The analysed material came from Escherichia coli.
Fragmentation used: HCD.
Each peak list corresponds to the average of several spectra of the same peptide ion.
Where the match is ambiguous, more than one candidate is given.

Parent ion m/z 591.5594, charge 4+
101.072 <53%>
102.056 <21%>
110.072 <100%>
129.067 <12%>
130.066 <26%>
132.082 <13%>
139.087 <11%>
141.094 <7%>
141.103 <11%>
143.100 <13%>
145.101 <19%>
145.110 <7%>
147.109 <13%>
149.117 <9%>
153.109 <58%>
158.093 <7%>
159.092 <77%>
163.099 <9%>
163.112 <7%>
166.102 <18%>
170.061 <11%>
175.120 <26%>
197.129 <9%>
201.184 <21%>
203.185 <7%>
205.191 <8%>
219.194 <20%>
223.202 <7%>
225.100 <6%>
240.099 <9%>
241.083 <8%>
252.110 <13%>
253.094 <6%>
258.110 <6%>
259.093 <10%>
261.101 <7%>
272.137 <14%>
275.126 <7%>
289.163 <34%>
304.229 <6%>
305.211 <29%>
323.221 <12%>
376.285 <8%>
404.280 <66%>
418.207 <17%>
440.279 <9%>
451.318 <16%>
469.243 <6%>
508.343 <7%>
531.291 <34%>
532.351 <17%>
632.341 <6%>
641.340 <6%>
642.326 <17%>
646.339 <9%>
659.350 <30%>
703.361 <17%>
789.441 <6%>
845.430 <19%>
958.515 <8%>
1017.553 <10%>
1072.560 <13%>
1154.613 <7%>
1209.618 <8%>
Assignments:
immonium Q	101.072
immonium E	102.056
immonium H	110.072
y1-NH3	158.093
immonium W	159.092
y1	175.120
internal-DH-CO	225.100
internal-QE-H2O	240.099
internal-HN	252.110
internal-DH	253.094
internal-QE	258.110
y2-NH3	272.137
internal-HH	275.126
y2	289.163
cleaved tag	305.211
a1	376.285
b1	404.280
y3	418.207
b9 3+	469.243
y4	531.291
y5-H2O	641.340
y5-NH3	642.326
b8 2+	646.339
y5	659.350
b9 2+	703.361
b4	789.441
y6	845.430
y7	958.515
b6	1017.553
y8	1072.560
b7	1154.613
y9	1209.618
Rank 1: (+304.21)-VQEQLDHHNLWQLENR [99%]
Molecular formula: C96[13C]7H159N32[15N]O31
Monoisotopic mass: 2362.2085 Da
Intensity explained: 63%
From protein: ATP-binding protein Uup (uup, P43672)
Residues: 123-138
Protein's organism: Escherichia coli
Order not shown by the fragments: Q2-Q4, L5-D6